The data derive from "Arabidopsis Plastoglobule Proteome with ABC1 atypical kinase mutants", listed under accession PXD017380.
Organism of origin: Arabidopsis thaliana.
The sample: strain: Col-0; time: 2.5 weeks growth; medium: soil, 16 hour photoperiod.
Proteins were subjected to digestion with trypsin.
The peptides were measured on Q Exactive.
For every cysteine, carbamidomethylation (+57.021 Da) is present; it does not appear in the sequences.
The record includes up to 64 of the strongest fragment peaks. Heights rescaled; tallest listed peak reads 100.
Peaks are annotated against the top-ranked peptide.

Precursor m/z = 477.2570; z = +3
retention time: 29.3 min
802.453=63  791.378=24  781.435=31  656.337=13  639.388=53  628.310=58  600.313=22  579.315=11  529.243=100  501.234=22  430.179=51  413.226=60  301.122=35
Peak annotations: 639.388 is y5, 802.453 is y6, 430.179 is b3, 529.243 is b4, 628.310 is b5, 791.378 is b6
Candidates, best first:
1. HYEVVYLIHEK (highly likely, 90%)
Modified residues: none; Matched intensity: 64%; Bonds covered: 4 of 10; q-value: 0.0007; Residues the ladder does not order: H1-E3, L7-K11